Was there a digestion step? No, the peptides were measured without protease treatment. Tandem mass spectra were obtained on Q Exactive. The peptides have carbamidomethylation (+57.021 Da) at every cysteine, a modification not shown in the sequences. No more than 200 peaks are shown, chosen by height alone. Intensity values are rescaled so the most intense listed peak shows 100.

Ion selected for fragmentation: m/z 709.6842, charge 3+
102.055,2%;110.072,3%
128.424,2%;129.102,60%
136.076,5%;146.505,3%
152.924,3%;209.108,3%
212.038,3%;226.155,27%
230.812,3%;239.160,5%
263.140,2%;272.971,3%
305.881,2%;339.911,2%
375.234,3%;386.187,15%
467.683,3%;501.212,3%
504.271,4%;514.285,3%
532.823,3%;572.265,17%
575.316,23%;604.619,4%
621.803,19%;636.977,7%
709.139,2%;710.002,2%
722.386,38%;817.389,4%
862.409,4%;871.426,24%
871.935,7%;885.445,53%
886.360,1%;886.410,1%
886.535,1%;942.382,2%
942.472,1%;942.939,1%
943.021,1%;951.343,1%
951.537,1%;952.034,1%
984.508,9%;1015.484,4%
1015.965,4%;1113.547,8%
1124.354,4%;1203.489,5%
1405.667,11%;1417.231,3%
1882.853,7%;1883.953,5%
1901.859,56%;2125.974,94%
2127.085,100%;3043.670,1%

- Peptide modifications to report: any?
  No reportable modification.

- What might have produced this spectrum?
  PKCPKCDKEVYFAERVT - 99%

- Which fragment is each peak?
  1901.859 → y15+
885.445 → y7+
722.386 → y6+
226.155 → b2+
871.426 → y14++
575.316 → y5+
621.803 → b10++
572.265 → b9++
386.187 → b3+
1405.667 → b11+
984.508 → y8+
1113.547 → y9+
871.935 → y14++ isotope
136.076 → imm(Y)
1015.484 → y16++
862.409 → y14-H2O++
504.271 → y4+
501.212 → internal PKCD
375.234 → y3+
263.140 → internal VY
102.055 → y1-H2O+
942.939 → y15-NH3++

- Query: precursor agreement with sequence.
  The mass error is +0.9 ppm, as the calculated m/z is 709.6836.

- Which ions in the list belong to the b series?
  b2, b3, b9, b10 and b11.

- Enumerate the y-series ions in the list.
  y3, y4, y5, y6, y7, y8, y9, y14, y15 and y16.